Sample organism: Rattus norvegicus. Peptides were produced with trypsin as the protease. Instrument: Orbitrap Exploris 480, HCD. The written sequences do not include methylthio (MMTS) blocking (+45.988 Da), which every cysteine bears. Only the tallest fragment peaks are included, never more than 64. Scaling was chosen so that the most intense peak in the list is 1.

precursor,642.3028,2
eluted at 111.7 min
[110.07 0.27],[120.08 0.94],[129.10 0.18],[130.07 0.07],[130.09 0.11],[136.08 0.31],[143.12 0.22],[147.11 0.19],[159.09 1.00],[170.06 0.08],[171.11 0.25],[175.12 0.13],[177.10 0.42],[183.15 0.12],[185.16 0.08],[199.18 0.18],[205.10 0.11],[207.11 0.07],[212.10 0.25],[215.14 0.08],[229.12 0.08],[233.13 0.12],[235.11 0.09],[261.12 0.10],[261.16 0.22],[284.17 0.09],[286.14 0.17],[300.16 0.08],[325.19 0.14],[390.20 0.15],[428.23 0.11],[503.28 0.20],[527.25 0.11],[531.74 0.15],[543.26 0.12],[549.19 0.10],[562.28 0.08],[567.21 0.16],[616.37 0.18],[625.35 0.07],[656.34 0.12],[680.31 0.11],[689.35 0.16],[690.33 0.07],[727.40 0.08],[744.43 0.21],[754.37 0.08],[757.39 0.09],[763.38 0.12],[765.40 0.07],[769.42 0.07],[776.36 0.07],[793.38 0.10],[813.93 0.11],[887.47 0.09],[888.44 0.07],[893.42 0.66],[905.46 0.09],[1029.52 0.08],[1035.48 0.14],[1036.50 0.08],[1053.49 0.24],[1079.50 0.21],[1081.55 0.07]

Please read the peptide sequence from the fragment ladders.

Precursor neutral mass is 1282.591 Da (m/z 642.3028, charge state 2+).

The y series is read from the C-terminus and starts from water plus a proton (19.018):
y1 147.11: +128.09 = K
y(n) 261.16: +114.05 = a gap consistent with N, or G + G
y(n) 390.20: +129.04 = E
y(n) 503.28: +113.08 = L/I
y(n) 616.37: +113.09 = L/I
y(n) 744.43: +128.06 = Q
y(n) 893.42: +148.99 = C(+45.99)
y(n) 1079.50: +186.08 = W
What remains between the final y ion and the whole peptide (MH+)? 204.10 = a gap, perhaps F + G

What the steps support is [gap 204.10]WCQLLE[gap 114.05]K; they leave the rest open. Mass does not tell L from I, so L stands for either.

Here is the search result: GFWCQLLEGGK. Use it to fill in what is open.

GF weighs 204.090, for the gap of 204.10.
GG weighs 114.043, for the gap of 114.05.
Its calculated mass is 1282.584 Da, and the precursor gives 1282.591.

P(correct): 99%
Assigned peaks:
120.08 Imm-F
129.10 y1-18
130.09 y1-17
147.11 y1
159.09 Imm-W
177.10 a2
205.10 b2
261.16 y3
300.16 internal LEG
390.20 y4
503.28 y5
531.74 y9-17^2
616.37 y6
727.40 y7-17
744.43 y7
893.42 y8
1079.50 y9